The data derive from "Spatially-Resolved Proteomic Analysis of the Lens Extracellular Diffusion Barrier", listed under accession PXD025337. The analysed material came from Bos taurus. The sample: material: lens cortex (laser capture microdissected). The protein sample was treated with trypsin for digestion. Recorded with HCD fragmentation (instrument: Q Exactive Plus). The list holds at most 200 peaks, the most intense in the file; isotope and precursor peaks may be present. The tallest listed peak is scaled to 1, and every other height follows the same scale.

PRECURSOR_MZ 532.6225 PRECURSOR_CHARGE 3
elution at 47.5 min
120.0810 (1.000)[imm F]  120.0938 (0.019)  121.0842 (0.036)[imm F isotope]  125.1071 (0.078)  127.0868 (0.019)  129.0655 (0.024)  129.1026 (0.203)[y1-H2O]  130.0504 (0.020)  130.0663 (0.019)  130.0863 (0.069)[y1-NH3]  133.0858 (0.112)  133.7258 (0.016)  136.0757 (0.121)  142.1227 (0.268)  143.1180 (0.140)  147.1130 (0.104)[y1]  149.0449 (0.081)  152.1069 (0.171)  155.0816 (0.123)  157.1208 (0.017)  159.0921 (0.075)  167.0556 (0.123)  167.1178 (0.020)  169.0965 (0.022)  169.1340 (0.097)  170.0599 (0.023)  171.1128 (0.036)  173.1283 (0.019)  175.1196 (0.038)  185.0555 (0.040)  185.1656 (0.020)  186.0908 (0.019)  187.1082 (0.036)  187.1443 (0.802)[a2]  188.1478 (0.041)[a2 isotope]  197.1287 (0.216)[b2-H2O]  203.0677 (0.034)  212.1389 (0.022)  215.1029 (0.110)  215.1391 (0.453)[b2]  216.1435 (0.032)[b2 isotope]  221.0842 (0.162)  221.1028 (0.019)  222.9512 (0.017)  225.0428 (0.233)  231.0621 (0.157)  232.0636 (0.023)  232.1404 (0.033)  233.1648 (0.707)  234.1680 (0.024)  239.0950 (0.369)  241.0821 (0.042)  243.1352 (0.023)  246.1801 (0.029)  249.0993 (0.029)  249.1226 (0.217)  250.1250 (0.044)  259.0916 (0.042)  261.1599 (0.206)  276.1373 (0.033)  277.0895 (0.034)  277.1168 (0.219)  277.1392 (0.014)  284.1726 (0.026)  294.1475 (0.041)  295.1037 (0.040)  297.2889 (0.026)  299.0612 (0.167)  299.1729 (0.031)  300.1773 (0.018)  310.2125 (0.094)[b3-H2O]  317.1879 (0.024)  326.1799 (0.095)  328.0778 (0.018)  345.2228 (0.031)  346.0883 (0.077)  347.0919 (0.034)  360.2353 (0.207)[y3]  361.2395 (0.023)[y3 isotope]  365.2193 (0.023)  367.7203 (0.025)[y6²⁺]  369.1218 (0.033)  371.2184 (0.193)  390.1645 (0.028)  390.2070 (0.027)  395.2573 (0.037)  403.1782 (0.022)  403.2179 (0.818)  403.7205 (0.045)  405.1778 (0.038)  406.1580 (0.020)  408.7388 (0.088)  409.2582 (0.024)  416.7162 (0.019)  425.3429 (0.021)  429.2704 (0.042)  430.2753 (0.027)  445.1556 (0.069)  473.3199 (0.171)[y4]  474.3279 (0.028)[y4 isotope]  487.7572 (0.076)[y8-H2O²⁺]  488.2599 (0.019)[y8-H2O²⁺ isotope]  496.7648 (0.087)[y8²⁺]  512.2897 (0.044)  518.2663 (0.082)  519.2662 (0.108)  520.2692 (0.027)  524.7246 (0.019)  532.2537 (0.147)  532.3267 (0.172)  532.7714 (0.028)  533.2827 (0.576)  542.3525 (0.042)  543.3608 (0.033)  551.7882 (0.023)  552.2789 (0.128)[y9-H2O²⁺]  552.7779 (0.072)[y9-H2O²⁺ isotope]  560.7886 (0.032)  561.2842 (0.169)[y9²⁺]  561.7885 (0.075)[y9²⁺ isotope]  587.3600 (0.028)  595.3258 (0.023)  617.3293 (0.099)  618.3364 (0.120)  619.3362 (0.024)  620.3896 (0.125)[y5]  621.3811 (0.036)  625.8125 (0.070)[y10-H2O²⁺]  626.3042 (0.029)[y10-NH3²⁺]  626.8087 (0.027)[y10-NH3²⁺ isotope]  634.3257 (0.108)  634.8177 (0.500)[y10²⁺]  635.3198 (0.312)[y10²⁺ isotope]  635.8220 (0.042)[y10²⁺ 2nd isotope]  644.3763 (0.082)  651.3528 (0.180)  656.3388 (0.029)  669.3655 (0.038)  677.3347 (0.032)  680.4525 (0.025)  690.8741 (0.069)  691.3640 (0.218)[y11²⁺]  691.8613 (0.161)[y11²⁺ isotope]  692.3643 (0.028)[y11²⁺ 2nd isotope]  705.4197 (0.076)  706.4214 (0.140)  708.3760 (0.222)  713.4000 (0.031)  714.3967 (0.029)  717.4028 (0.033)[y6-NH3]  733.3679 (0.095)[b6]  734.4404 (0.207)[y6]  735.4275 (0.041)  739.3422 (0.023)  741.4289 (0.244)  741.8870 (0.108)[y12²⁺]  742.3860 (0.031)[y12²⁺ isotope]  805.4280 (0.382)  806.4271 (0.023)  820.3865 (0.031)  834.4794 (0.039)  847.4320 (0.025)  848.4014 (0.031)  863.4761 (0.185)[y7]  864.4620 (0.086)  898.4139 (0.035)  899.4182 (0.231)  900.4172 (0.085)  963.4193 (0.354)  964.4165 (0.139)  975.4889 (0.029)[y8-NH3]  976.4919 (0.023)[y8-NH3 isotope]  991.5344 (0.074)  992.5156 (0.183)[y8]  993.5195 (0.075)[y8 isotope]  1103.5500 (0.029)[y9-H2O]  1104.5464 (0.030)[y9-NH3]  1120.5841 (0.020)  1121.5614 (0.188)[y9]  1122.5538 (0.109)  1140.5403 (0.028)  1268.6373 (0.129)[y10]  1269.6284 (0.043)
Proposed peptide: LTIFEQ(deam)ENFLGRK (0.80) or LTIFEQEN(deam)FLGRK (0.05)
Protein match: Beta-crystallin A4 (CRYBA4, P11842)
Measured neutral mass: 1594.846 Da